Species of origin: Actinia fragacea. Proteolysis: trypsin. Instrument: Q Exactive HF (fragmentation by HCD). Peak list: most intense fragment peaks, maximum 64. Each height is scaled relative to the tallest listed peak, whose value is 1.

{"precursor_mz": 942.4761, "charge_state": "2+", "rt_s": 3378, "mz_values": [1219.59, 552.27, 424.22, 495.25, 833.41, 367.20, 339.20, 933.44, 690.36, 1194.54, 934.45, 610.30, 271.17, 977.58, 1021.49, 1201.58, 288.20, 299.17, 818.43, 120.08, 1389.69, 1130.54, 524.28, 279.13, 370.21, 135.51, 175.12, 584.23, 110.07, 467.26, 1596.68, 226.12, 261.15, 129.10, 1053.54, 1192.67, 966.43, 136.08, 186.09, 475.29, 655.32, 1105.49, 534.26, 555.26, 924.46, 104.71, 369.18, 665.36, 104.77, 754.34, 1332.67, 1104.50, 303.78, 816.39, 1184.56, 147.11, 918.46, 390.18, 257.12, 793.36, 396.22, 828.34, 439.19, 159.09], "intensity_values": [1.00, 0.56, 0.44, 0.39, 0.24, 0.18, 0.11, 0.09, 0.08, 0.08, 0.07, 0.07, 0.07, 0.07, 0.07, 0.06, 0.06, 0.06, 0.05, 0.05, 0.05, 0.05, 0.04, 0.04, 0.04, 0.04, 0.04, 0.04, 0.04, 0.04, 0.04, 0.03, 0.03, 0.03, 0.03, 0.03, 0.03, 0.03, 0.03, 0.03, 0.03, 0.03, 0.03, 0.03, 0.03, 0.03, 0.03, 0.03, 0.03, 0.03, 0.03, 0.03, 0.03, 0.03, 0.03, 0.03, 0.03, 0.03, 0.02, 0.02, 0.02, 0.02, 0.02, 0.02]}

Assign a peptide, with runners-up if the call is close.
[Gln->pyro-Glu]-QAALGAGIPTSTPC[Carbamidomethyl]TTINK
Estimated probability: 0.99
Other contenders: none close

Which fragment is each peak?
y1-18	129.10
y1	147.11
GAG internal	186.09
a3	226.12
y2	261.15
LGAG internal	299.17
a4	339.20
b4	367.20
a5	396.22
b5	424.22
a6	467.26
y4	475.29
b6	495.25
a7	524.28
b7-18	534.26
b7	552.27
y11(2+)	610.30
b8	665.36
y7-17	816.39
y7	833.41
y8	934.45
y9	1021.49
y11-18	1201.58
y11	1219.59
y12	1332.67
y13	1389.69

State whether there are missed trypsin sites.
None.

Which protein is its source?
acetyl-CoA C-acetyltransferase (LOC116304251, A0A6P8IS66, Actinia tenebrosa), residues 99 to 117.